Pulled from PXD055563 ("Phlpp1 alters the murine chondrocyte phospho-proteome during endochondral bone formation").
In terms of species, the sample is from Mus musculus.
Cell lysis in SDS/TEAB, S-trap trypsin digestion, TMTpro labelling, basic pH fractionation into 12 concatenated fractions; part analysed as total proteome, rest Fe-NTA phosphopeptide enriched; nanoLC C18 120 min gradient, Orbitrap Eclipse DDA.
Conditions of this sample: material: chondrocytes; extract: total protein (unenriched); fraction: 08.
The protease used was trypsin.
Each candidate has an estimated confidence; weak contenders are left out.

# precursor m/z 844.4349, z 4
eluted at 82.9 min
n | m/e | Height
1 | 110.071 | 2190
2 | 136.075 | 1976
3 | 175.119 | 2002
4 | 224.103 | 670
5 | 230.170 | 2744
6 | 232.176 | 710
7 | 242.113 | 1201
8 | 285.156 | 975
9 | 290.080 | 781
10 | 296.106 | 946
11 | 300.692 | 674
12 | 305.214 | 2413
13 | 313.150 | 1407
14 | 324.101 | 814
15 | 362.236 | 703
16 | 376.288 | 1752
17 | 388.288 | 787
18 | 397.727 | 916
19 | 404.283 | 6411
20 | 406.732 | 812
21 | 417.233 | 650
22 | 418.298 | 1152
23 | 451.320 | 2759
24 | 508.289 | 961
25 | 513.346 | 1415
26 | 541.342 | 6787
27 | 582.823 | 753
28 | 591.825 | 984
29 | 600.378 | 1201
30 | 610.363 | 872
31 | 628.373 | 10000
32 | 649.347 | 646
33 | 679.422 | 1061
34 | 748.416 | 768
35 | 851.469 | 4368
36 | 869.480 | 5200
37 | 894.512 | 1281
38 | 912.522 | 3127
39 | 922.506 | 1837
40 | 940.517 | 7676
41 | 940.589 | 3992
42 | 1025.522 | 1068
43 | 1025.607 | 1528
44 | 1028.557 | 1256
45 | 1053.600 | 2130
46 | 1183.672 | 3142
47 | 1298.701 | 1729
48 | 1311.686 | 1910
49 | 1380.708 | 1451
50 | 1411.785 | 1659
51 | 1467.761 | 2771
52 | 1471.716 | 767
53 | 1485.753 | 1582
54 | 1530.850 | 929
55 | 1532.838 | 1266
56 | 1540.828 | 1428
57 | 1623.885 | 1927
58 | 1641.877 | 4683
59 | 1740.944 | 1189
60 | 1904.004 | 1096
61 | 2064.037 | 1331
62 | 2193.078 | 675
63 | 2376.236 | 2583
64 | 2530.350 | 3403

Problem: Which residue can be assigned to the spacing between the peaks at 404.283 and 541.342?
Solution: The gap is 137.059, which matches histidine (H), residue mass 137.059.

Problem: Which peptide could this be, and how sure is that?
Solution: [+304.2071]-VHSPSGALEEC[+57.0215]YVTEIDQDK[+304.2071]YAVR, near certain, 99%

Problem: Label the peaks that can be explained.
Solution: 110.071 -> Imm-H; 136.075 -> Imm-Y; 175.119 -> y1; 224.103 -> int PSG-H2O; 242.113 -> int PSG; 290.080 -> int EC[+57.0215]; 296.106 -> int C[+57.0215]Y-CO; 305.214 -> cleaved tag; 313.150 -> int PSGA; 324.101 -> int C[+57.0215]Y; 376.288 -> a1; 397.727 -> b5-H2O^2; 404.283 -> b1; 406.732 -> b5^2; 508.289 -> y4; 513.346 -> a2; 541.342 -> b2; 582.823 -> b9-H2O^2; 591.825 -> b9^2; 600.378 -> a3; 610.363 -> b3-H2O; 628.373 -> b3; 851.469 -> b6-H2O; 869.480 -> b6; 912.522 -> a7; 922.506 -> b7-H2O; 940.517 -> b7; 940.589 -> y5; 1025.607 -> a8; 1053.600 -> b8; 1183.672 -> y7; 1298.701 -> y8; 1311.686 -> b10; 1411.785 -> y9; 1471.716 -> b11; 1540.828 -> y10; 1641.877 -> y11; 1740.944 -> y12; 1904.004 -> y13; 2064.037 -> y14; 2193.078 -> y15